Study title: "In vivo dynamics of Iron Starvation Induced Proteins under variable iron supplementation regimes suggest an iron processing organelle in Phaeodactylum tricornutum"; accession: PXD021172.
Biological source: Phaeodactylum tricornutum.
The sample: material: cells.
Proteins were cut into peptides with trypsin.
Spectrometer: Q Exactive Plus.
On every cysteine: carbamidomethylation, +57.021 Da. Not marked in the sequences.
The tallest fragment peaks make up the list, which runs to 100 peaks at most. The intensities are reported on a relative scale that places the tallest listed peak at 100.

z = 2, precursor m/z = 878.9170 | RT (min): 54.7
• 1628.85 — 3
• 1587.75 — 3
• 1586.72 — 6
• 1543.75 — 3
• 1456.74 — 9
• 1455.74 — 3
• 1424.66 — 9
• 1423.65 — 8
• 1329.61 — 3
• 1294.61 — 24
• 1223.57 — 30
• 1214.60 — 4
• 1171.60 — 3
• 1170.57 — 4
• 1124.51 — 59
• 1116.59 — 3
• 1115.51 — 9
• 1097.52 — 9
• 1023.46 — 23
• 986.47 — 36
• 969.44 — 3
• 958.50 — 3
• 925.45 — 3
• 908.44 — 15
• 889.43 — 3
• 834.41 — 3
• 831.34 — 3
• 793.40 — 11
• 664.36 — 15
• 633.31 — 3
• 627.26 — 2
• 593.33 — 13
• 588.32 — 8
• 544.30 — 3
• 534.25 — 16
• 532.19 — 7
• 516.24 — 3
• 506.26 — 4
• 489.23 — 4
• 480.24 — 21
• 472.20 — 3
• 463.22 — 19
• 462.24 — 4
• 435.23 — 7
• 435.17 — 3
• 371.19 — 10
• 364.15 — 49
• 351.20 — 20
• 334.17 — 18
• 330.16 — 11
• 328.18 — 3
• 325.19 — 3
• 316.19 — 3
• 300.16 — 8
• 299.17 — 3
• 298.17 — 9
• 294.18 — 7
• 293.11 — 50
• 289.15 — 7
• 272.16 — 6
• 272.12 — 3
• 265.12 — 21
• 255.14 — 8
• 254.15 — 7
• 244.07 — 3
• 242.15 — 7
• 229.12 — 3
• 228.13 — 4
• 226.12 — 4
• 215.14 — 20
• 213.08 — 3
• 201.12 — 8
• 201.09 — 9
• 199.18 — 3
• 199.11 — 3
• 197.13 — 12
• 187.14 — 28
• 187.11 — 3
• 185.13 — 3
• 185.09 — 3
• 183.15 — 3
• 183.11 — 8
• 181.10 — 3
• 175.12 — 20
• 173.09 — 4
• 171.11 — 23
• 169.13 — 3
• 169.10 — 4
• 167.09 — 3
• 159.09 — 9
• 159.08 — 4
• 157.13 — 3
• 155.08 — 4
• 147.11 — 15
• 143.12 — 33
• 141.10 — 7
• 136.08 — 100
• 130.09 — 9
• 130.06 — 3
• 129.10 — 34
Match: AVYEAVTDDEALEGFK
P(correct): 99%
Chemical formula: C78H117N17O29
Calculated monoisotopic mass: 1755.8203 Da
Mass error: -0.5 ppm
Intensity explained: 68%
Bond coverage: 14 of 15
Protein's organism: Phaeodactylum tricornutum
Order not fixed by the main ion series: A1-V2
Assigned peaks:
  147.11 y1 +K
  294.18 y2 +F
  351.20 y3 +G
  480.24 y4 +E
  593.33 y5 +L
  664.36 y6 +A
  793.40 y7 +E
  908.44 y8 +D
  1023.46 y9 +D
  1124.51 y10 +T
  1223.57 y11 +V
  1294.61 y12 +A
  1423.65 y13 +E
  1586.72 y14 +Y
  171.11 b2 +AV
  334.17 b3 +Y
  463.22 b4 +E
  534.25 b5 +A
  129.10 y1-H2O
  130.09 y1-NH3
  462.24 y4-H2O
  143.12 a2
  435.23 a4
  506.26 a5
  157.13 internal AL-CO
  173.09 internal EA-CO
  183.11 internal VT-H2O
  185.13 internal AL
  201.09 internal EA
  201.12 internal VT
  254.15 internal AVT-H2O
  265.12 internal YE-CO
  272.16 internal AVT
  293.11 internal YE
  300.16 internal EAV
  364.15 internal YEA
  371.19 internal ALEG
  136.08 imm Y
  1424.66 y13 iso1